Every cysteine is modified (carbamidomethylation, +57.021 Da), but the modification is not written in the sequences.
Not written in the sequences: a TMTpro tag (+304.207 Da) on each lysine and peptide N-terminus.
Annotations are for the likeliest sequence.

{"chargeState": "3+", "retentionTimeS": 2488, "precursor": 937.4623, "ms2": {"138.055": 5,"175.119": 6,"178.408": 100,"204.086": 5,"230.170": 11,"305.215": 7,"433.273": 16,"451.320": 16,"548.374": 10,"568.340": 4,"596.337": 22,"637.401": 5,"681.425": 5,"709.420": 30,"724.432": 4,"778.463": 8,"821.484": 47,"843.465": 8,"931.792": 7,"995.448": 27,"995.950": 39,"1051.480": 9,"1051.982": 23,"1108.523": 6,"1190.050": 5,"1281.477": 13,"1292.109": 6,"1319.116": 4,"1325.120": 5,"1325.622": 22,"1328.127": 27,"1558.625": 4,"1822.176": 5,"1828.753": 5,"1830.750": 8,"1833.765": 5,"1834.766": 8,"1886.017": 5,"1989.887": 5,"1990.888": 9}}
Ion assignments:
tag ion	305.215
b1	433.273
y1	451.320
a2	568.340
b2	596.337
y2	637.401
a3	681.425
b3	709.420
y3	724.432
y4	821.484
precursor-NH3+++	931.792
y17++	1051.480
y17++ 13C	1051.982
b16	1989.887
b16 13C	1990.888
Best candidate: QYLPGNEQGVACSGSDPSWK, carrying a sodium ion in place of a proton (+21.982 Da) at an undetermined site, 0.40
Neutral mass: 2809.365 Da

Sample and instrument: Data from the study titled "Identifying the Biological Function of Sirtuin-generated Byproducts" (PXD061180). The sample under study is from Homo sapiens. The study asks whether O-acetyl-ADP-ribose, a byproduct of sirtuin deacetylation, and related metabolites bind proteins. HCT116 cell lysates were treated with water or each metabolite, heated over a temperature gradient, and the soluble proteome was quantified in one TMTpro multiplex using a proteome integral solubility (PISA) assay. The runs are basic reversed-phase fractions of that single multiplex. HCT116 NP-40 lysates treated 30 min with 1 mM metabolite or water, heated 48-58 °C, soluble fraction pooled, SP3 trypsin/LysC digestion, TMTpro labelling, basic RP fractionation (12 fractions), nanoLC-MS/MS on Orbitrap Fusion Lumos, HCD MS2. Sample details: strain: HCT116; material: cell lysate; extract: soluble fraction after 48-58 °C heat gradient; multiplexed treatments: water control, O-acetyl-ADP-ribose, ADP-ribose, nicotinamide, NAD, AMP (1 mM each). Protein digestion was performed with trypsin. The instrument was Orbitrap Fusion Lumos, and the fragmentation method was HCD.